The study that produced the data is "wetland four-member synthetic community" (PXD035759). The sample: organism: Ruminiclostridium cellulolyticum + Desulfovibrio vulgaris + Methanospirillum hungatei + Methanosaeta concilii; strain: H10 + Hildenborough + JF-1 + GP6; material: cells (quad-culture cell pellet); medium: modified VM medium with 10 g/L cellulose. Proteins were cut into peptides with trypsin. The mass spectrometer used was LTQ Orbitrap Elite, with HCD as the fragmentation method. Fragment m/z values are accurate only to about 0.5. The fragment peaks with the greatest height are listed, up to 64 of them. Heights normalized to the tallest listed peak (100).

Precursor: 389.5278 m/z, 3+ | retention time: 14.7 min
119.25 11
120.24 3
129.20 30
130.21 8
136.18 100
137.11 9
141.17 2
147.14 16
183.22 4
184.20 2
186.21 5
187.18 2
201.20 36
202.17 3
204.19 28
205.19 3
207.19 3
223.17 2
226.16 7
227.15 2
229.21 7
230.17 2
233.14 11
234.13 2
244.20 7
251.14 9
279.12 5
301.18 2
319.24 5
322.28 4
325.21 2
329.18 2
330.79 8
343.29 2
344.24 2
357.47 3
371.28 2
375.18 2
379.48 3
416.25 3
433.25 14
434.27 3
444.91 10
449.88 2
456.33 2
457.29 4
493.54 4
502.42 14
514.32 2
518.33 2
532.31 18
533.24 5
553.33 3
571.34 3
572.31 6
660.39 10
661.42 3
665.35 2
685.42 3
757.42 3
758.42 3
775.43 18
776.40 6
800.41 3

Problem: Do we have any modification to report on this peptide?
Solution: No, nothing to report.

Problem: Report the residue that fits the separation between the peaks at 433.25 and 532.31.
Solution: Gap: 99.06 | Match: valine (V) | Residue mass: 99.07

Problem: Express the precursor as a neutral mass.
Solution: A neutral mass of 1165.562 Da follows from (m/z − 1.00728) × 3.

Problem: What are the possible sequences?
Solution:
1) YDLDKVNDGK, 99%

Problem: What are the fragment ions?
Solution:
- y1-H2O, 129.20
- Y immonium, 136.18
- y1, 147.14
- y2, 204.19
- a2, 251.14
- b2, 279.12
- y3-H2O, 301.18
- y3, 319.24
- y6++, 330.79
- y4, 433.25
- y4 M+1, 434.27
- y8++, 444.91
- y9++, 502.42
- y5, 532.31
- y5 M+1, 533.24
- y6, 660.39
- y6 M+1, 661.42
- y7-H2O, 757.42
- y7, 775.43
- y7 M+1, 776.40

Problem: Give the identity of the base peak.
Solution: Identity of m/z 136.18: Y immonium - the immonium ion of tyrosine.

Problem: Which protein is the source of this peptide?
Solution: cellulase (Ccel_0428, B8I5Z4, Ruminiclostridium cellulolyticum), residues 709 to 718.